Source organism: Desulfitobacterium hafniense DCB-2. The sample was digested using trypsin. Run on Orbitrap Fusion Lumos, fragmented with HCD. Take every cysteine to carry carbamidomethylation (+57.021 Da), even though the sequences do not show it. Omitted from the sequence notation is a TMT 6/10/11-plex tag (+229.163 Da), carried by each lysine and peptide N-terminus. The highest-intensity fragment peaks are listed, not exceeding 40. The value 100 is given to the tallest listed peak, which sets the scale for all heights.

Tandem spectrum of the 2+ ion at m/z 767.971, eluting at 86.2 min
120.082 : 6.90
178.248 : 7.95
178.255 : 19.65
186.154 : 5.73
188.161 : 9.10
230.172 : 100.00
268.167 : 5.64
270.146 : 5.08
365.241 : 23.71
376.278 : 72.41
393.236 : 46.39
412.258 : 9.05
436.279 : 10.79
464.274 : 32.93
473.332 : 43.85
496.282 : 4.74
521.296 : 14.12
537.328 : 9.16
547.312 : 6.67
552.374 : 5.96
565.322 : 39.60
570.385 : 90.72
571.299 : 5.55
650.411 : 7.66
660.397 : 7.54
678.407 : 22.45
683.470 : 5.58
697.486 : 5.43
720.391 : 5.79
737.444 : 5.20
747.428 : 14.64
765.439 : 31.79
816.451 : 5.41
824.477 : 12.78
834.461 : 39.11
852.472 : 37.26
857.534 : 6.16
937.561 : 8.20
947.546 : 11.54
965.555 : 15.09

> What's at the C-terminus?
Lysine [K].

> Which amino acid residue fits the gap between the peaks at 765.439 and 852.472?
gap=87.033; residue=serine (S); residue mass=87.032

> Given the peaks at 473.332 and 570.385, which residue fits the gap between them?
For a gap of 97.053, the match is proline (P), with residue mass 97.053.

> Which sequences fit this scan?
1. YATLSSLPPK (prob. 99%)

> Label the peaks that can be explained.
376.278 y1 | 473.332 y2 | 570.385 y3 | 683.470 y4 | 857.534 y6 | 393.236 b1 | 464.274 b2 | 565.322 b3 | 678.407 b4 | 765.439 b5 | 852.472 b6 | 965.555 b7 | 552.374 y3-H2O | 547.312 b3-H2O | 660.397 b4-H2O | 747.428 b5-H2O | 834.461 b6-H2O | 947.546 b7-H2O | 365.241 a1 | 436.279 a2 | 537.328 a3 | 650.411 a4 | 737.444 a5 | 824.477 a6 | 937.561 a7 | 230.172 whole tag